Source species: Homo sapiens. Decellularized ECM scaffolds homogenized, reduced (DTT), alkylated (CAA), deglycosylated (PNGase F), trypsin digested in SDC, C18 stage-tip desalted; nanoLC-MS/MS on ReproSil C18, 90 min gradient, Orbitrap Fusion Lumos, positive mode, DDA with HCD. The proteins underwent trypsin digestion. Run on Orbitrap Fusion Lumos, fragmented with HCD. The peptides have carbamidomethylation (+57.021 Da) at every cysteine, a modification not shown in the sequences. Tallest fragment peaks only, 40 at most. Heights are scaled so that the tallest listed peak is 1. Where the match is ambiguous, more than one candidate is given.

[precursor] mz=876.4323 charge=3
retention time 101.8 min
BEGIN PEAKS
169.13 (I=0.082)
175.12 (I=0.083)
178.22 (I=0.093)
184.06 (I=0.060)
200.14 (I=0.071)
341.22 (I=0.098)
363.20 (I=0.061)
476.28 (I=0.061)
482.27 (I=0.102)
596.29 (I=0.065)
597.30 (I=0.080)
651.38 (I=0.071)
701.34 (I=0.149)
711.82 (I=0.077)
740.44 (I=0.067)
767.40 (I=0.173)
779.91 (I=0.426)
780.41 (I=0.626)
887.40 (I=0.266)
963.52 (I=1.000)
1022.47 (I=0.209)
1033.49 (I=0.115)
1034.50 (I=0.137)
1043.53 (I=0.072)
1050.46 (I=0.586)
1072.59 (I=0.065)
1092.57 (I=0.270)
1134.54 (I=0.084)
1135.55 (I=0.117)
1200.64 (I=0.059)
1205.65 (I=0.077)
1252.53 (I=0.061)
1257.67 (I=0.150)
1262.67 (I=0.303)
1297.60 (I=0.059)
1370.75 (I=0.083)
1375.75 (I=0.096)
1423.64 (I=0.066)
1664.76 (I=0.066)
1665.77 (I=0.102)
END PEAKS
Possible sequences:
* AGFGRPDGEYW(ox)LGLEPVYQLTSR, probable, 90%
Precursor mass error: -2.5 ppm
Bonds covered: 12 of 22
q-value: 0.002
Source protein: Angiopoietin-related protein 6 (ANGPTL6, Q8NI99)
Residues: 318-340
Precursor neutral mass: 2626.275 Da
Order not shown by the fragments: A1-D7, G8-E9, P16-V17, Y18-Q19, T21-S22
Fragment ions:
BEGIN PEAKS
169.13 (I=0.082) = n/a
175.12 (I=0.083) = y1
178.22 (I=0.093) = n/a
184.06 (I=0.060) = n/a
200.14 (I=0.071) = n/a
341.22 (I=0.098) = n/a
363.20 (I=0.061) = y3
476.28 (I=0.061) = y4
482.27 (I=0.102) = y8^2+
596.29 (I=0.065) = n/a
597.30 (I=0.080) = n/a
651.38 (I=0.071) = n/a
701.34 (I=0.149) = b7
711.82 (I=0.077) = b13^2+
740.44 (I=0.067) = n/a
767.40 (I=0.173) = y6
779.91 (I=0.426) = n/a
780.41 (I=0.626) = y13-18^2+
887.40 (I=0.266) = b9
963.52 (I=1.000) = y8
1022.47 (I=0.209) = a10
1033.49 (I=0.115) = n/a
1034.50 (I=0.137) = n/a
1043.53 (I=0.072) = n/a
1050.46 (I=0.586) = b10
1072.59 (I=0.065) = n/a
1092.57 (I=0.270) = y9
1134.54 (I=0.084) = n/a
1135.55 (I=0.117) = n/a
1200.64 (I=0.059) = n/a
1205.65 (I=0.077) = y10
1252.53 (I=0.061) = b11
1257.67 (I=0.150) = n/a
1262.67 (I=0.303) = y11
1297.60 (I=0.059) = n/a
1370.75 (I=0.083) = n/a
1375.75 (I=0.096) = y12
1423.64 (I=0.066) = n/a
1664.76 (I=0.066) = b15
1665.77 (I=0.102) = b15 M+1
END PEAKS